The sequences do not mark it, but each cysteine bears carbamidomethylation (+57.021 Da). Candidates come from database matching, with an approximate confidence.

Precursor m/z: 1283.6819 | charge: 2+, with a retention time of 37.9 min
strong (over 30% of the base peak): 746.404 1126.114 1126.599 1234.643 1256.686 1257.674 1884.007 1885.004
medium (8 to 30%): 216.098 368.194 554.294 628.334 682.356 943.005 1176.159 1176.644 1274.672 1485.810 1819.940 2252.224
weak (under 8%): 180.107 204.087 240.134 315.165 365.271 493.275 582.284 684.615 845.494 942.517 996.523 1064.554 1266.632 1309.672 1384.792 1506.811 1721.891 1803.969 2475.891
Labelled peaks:
746.404 → y7
1885.004 → y19 iso1
1884.007 → y19
1256.686 → y13
1126.114 → y23++
1819.940 → b19
368.194 → int(PAAQ)
682.356 → b7
628.334 → int(PTAETK)
1274.672 → p-NH3++
216.098 → b2
554.294 → b6
1485.810 → y15
942.517 → y19++
1384.792 → y14
1309.672 → b13
315.165 → b3
240.134 → int(PAA)
Peptide: SQVPAAQPTAETKPATAAVPTSQSVK with an M+1 precursor, probable, 90%
Mods: none; Matched intensity: 62%; Source protein: Zinc fingers and homeoboxes protein 1 (ZHX1, Q9UKY1); Position in protein: 429-454; Order taken from the database: S1-Q2, P4-A6, P8-E11, P14-V19, P20-K26

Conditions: Species sampled: Homo sapiens. enzyme=trypsin. Fragmentation method: HCD.